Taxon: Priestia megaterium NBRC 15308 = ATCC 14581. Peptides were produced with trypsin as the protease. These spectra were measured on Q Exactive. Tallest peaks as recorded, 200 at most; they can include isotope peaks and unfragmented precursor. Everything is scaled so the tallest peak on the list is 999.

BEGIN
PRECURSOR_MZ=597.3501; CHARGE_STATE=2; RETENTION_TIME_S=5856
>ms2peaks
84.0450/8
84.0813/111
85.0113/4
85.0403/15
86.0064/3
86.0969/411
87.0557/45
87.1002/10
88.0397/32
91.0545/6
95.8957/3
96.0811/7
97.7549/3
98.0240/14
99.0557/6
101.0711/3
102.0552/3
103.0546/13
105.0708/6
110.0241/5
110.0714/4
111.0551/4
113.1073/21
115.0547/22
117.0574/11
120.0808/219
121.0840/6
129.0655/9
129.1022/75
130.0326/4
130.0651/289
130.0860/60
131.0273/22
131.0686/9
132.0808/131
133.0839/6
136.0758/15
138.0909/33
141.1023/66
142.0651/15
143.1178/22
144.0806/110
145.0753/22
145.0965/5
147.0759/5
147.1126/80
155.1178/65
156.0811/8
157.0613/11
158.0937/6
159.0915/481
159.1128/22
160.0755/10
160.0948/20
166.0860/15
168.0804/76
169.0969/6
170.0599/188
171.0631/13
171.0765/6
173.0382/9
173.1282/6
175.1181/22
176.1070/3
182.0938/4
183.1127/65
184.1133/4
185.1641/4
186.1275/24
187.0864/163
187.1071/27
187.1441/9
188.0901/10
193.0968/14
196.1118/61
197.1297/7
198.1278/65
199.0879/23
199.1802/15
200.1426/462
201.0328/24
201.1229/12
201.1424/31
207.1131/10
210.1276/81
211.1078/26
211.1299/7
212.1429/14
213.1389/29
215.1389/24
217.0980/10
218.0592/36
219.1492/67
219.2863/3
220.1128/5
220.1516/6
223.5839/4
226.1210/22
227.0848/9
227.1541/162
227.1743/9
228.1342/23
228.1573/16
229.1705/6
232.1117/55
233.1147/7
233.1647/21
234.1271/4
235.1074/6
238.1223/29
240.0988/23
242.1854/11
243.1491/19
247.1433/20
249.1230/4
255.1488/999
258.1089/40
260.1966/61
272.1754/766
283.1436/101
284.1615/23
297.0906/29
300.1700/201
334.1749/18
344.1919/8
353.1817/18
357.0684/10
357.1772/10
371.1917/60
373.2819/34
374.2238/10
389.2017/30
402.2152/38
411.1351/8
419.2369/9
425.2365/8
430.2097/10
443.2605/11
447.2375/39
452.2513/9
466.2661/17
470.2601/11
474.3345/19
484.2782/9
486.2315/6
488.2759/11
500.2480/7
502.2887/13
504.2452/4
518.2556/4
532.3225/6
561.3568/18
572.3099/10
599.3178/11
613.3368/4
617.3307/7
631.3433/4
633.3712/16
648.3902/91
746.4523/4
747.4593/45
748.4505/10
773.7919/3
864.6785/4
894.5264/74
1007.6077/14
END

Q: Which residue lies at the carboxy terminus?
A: Lysine, K.

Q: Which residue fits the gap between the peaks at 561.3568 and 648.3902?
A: For a gap of 87.0334, the match is serine (S), with residue mass 87.0320.

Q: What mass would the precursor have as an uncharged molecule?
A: Subtract 1.00728 from the m/z and multiply the result by 2: 1192.686 Da.

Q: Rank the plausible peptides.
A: WLFVSSTLLK (0.99)

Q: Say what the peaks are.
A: imm. K-NH3 at 84.0813; imm. L/I at 86.0969; imm. L/I iso1 at 87.1002; imm. F at 120.0808; imm. F iso1 at 121.0840; y1-H2O at 129.1022; y1-NH3 at 130.0860; y1 at 147.1126; imm. W at 159.0915; imm. W iso1 at 160.0948; y2-H2O at 242.1854; y2 at 260.1966; a2 at 272.1754; b2 at 300.1700; y3 at 373.2819; int. SSTL at 389.2017; b3 at 447.2375; y5 at 561.3568; y6 at 648.3902; y7 at 747.4593; y8 at 894.5264; y9 at 1007.6077
Apparently also in the isolation window: VSFDLTIFPR (2+), giving y1 at 175.1181; b2 at 187.1071; b3 at 334.1749; y3 at 419.2369; y4 at 532.3225; y5 at 633.3712; y6 at 746.4523